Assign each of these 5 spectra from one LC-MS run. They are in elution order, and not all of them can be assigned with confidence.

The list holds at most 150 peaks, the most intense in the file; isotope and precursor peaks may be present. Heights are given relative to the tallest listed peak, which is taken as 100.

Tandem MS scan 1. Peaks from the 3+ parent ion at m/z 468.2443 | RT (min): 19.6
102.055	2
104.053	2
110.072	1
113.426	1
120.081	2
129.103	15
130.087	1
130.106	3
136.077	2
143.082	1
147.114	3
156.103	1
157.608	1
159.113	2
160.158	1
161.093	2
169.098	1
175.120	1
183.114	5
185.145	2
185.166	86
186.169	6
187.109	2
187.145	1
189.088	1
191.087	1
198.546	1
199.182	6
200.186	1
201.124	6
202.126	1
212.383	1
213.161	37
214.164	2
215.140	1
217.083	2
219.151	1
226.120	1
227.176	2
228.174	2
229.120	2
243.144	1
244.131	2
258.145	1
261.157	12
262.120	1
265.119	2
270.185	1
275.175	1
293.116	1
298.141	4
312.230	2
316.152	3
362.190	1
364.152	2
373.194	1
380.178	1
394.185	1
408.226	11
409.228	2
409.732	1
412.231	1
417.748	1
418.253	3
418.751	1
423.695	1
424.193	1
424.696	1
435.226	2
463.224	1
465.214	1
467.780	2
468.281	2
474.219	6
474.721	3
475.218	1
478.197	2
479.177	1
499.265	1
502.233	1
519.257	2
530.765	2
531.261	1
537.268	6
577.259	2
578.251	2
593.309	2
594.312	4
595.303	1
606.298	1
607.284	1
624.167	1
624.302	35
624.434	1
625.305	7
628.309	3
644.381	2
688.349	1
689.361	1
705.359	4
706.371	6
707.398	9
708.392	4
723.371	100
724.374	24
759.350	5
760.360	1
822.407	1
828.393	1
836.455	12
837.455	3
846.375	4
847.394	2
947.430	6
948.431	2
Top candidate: EVLITSMESHQK selected as M+1 - 90%
Modified residues: none
Calculated mass: 1400.6970 Da
Residues whose order the peaks leave open: E1-V2
Fragment annotation:
147.114,y1+
275.175,y2+
412.231,y3+
499.265,y4+
628.309,y5+
759.350,y6+
380.178,y6++
846.375,y7+
423.695,y7++
947.430,y8+
474.219,y8++
530.765,y9++
229.120,b2+
129.103,y1-H2O+
130.087,y1-NH3+
258.145,y2-NH3+
465.214,y8-H2O++
102.055,a1+
201.124,a2+
104.053,imm. M
110.072,imm. H
130.106,y1-H2O+ 13C
202.126,a2+ 13C
474.721,y8++ 13C
475.218,y8++ 13C2
760.360,y6+ 13C
948.431,y8+ 13C

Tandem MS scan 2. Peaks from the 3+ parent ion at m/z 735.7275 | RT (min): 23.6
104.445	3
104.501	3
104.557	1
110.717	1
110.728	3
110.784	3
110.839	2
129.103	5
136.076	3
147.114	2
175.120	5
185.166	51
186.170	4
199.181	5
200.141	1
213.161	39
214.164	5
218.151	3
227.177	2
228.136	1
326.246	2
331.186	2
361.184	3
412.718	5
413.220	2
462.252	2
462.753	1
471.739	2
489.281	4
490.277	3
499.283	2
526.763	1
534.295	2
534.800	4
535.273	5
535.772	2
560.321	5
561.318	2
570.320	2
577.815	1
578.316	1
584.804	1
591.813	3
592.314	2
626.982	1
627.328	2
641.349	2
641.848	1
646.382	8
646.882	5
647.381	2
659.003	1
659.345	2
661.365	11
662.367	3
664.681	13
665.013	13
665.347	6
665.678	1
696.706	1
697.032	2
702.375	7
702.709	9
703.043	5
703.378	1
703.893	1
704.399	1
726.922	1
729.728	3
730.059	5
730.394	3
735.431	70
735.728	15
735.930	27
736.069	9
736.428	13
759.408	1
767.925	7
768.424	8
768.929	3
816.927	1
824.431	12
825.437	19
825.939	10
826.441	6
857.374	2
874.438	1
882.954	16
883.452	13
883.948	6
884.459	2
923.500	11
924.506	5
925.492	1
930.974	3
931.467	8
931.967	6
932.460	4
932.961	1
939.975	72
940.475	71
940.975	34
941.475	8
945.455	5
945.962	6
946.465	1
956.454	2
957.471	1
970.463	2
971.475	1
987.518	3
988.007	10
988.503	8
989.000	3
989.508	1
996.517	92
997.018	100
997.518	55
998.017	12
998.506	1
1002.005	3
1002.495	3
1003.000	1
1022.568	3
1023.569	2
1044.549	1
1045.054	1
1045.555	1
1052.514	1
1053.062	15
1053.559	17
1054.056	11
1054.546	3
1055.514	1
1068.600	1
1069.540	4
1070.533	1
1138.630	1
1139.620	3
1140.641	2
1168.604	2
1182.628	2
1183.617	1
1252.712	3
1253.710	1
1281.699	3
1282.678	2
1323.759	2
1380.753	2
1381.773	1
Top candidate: VLINDDQDRIVVYTAKGER selected as M+1 - 90%
Modified residues: none
Calculated mass: 2203.1597 Da
Residues whose order the peaks leave open: G17-E18
Fragment annotation:
175.120,y1+
361.184,y3+
489.281,y4+
560.321,y5+
661.365,y6+
331.186,y6++
824.431,y7+
412.718,y7++
923.500,y8+
462.252,y8++
1022.568,y9+
646.382,y11++
703.893,y12++
767.925,y13++
825.437,y14++
882.954,y15++
939.975,y16++
626.982,y16+++
996.517,y17++
664.681,y17+++
1053.062,y18++
702.375,y18+++
213.161,b2+
326.246,b3+
1069.540,b9+
535.273,b9++
1182.628,b10+
591.813,b10++
1281.699,b11+
641.349,b11++
1380.753,b12+
759.408,y13-NH3++
816.927,y14-NH3++
874.438,y15-NH3++
930.974,y16-H2O++
931.467,y16-NH3++
987.518,y17-H2O++
988.007,y17-NH3++
1044.549,y18-NH3++
1052.514,b9-NH3+
526.763,b9-NH3++
185.166,a2+
729.728,parent-NH3+++
199.181,int. LI-CO
200.141,int. AK
227.177,int. LI
228.136,int. IN
136.076,imm. Y
186.170,a2+ 13C
214.164,b2+ 13C
413.220,y7++ 13C
462.753,y8++ 13C
535.772,b9++ 13C
592.314,b10++ 13C
641.848,b11++ 13C
646.882,y11++ 13C
647.381,y11++ 13C2
662.367,y6+ 13C
665.013,y17+++ 13C
665.347,y17+++ 13C2
665.678,y17+++ 13C3
702.709,y18+++ 13C
703.043,y18+++ 13C2
703.378,y18+++ 13C3
704.399,y12++ 13C
730.059,parent-NH3+++ 13C
730.394,parent-NH3+++ 13C2
768.424,y13++ 13C
768.929,y13++ 13C2
825.939,y14++ 13C
826.441,y14++ 13C2
883.452,y15++ 13C
883.948,y15++ 13C2
924.506,y8+ 13C
931.967,y16-NH3++ 13C
940.475,y16++ 13C
940.975,y16++ 13C2
941.475,y16++ 13C3
988.503,y17-NH3++ 13C
989.000,y17-NH3++ 13C2
989.508,y17-NH3++ 13C3
997.018,y17++ 13C
997.518,y17++ 13C2
998.017,y17++ 13C3
1023.569,y9+ 13C
1045.054,y18-NH3++ 13C
1045.555,y18-NH3++ 13C2
1053.559,y18++ 13C
1054.056,y18++ 13C2

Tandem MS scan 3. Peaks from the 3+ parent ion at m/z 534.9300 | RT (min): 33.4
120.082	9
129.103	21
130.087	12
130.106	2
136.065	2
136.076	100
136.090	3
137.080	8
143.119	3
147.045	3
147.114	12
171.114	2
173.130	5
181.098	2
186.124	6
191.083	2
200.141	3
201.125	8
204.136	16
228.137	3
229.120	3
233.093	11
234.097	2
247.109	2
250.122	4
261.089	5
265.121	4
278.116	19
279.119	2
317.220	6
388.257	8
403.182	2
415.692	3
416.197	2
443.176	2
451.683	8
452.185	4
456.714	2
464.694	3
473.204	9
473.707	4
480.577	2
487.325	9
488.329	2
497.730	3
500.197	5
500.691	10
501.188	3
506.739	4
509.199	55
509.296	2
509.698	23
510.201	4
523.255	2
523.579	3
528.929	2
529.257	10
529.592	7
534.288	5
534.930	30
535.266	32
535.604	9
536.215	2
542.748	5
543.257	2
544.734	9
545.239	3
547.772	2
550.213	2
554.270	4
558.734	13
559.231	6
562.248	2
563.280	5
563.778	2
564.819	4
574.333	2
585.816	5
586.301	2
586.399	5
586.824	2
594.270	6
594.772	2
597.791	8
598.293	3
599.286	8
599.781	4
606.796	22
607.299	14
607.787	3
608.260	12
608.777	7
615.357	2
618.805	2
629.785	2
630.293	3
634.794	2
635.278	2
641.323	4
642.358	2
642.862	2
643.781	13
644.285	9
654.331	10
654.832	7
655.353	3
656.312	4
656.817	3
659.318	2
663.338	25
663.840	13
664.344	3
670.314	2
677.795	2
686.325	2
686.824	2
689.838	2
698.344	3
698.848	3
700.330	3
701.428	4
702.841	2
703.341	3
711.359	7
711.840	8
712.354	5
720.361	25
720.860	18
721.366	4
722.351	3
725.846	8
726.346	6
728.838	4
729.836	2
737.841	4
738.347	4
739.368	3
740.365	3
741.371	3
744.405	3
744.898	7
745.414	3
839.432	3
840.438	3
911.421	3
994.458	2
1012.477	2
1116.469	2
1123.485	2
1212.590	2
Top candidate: YNLSLTGDDVVALGK with a calcium ion in place of two protons (+37.947 Da); the site is not settled - 90%
Fragment annotation:
147.114,y1+
204.136,y2+
317.220,y3+
388.257,y4+
487.325,y5+
586.399,y6+
739.368,y7+
911.421,y9+
1012.477,y10+
506.739,y10++
563.280,y11++
1212.590,y12+
606.796,y12++
663.338,y13++
720.361,y14++
480.577,y14+++
278.116,b2+
1116.469,b10+
129.103,y1-H2O+
130.087,y1-NH3+
186.124,y2-H2O+
722.351,y7-NH3+
994.458,y10-H2O+
497.730,y10-H2O++
554.270,y11-H2O++
597.791,y12-H2O++
654.331,y13-H2O++
711.359,y14-H2O++
711.840,y14-NH3++
261.089,b2-NH3+
250.122,a2+
528.929,parent-H2O+++
529.257,parent-NH3+++
534.930,parent+++
143.119,int. VA-CO
171.114,int. VA
173.130,int. LS-CO
200.141,int. NL-CO
201.125,int. LS
228.137,int. NL
136.076,imm. Y
130.106,y1-H2O+ 13C
137.080,imm. Y 13C
279.119,b2+ 13C
488.329,y5+ 13C
529.592,parent-NH3+++ 13C
535.266,parent+++ 13C
535.604,parent+++ 13C2
563.778,y11++ 13C
598.293,y12-H2O++ 13C
607.299,y12++ 13C
654.832,y13-H2O++ 13C
663.840,y13++ 13C
664.344,y13++ 13C2
720.860,y14++ 13C
721.366,y14++ 13C2
740.365,y7+ 13C
741.371,y7+ 13C2

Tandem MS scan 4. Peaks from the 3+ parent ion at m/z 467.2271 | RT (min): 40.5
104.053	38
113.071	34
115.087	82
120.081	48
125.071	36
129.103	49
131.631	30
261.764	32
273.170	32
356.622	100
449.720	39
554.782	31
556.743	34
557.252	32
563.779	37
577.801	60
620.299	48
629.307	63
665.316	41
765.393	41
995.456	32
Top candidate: AAMLDGDLPAFLK plus a calcium ion in place of two protons (+37.947 Da), site not determined - 30%
Fragment annotation:
449.720,y8++
563.779,y10++
629.307,y11++
129.103,y1-H2O+
995.456,y9-H2O+
554.782,y10-H2O++
620.299,y11-H2O++
125.071,b2-H2O+
115.087,a2+
104.053,imm. M
120.081,imm. F

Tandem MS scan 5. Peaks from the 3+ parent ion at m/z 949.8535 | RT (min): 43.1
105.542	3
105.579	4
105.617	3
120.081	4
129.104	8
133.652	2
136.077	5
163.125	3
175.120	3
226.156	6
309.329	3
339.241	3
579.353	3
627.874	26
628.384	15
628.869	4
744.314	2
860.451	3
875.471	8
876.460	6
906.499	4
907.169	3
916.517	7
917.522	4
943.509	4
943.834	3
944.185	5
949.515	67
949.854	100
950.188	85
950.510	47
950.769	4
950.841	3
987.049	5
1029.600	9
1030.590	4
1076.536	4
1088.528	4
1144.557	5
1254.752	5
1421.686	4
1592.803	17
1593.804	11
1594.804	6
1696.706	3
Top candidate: ERYDLVVPTAYLGDPKIEAVLETVR selected as M+1 - 90%
Modified residues: none
Calculated mass: 2845.5226 Da
Residues whose order the peaks leave open: E1-V7, P8-D14, E18-V24
Fragment annotation:
175.120,y1+
916.517,y8+
1029.600,y9+
579.353,y10++
1254.752,y11+
627.874,y11++
875.471,b7+
1592.803,b14+
943.509,parent-H2O+++
949.515,parent+++
226.156,int. PK
339.241,int. PKI
136.077,imm. Y
917.522,y8+ 13C
949.854,parent+++ 13C
950.188,parent+++ 13C2
1593.804,b14+ 13C
1594.804,b14+ 13C2

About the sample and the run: The sample: material: cells; genotype: wild type; treatment: electron donor: methanol; dose: 20 mM; medium: sulfate basal medium with cobalt and vitamin B12; time: mid-exponential phase. The digest was prepared with trypsin. The mass spectrometer used was Orbitrap Exploris 480, with HCD as the fragmentation method.